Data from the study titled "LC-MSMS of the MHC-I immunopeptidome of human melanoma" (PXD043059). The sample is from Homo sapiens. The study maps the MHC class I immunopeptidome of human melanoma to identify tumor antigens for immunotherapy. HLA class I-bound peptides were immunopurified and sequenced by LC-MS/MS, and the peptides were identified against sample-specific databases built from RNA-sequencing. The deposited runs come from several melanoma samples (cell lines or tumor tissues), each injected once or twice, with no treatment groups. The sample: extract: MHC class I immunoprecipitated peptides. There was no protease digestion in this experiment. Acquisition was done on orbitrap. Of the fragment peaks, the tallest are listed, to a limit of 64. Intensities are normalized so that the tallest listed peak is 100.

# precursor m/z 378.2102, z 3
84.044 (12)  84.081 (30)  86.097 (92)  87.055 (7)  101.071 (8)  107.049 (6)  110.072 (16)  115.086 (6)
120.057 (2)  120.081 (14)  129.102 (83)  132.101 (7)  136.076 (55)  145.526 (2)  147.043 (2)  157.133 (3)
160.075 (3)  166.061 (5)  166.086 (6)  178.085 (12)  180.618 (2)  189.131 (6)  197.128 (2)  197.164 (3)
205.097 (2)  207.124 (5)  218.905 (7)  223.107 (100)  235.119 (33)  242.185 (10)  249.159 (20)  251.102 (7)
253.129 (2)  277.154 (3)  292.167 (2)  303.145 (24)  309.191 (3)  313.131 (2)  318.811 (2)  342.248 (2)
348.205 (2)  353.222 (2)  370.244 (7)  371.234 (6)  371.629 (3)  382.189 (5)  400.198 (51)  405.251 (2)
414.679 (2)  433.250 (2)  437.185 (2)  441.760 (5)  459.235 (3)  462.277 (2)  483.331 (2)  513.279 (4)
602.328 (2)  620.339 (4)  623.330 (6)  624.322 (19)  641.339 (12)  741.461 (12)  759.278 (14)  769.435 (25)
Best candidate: SYLKQLPHF (confidence 0.99)
Theoretical neutral mass: 1131.6077 Da; Precursor error: +1.0 ppm; Intensity explained: 70%; Bond coverage: 7 of 8; Protein's organism: Homo sapiens; Measured neutral mass: 1131.609 Da; Order taken from the database: S1-Y2
Peak labels: 84.04 = immonium Q-NH3, 84.08 = immonium K-NH3, 86.10 = immonium L/I, 101.07 = immonium Q, 110.07 = immonium H, 120.08 = immonium F, 136.08 = immonium Y, 166.09 = y1, 207.12 = PH-CO internal, 223.11 = a2, 235.12 = PH internal, 242.19 = LK internal, 249.16 = YL-CO internal, 251.10 = b2, 277.15 = YL internal, 303.15 = y2, 370.24 = LKQ internal, 382.19 = y3-H2O, 400.20 = y3, 405.25 = YLK internal, 433.25 = y7-NH3^2, 441.76 = y7^2, 483.33 = LKQL internal, 513.28 = y4, 602.33 = b5-H2O, 620.34 = b5, 641.34 = y5, 769.44 = y6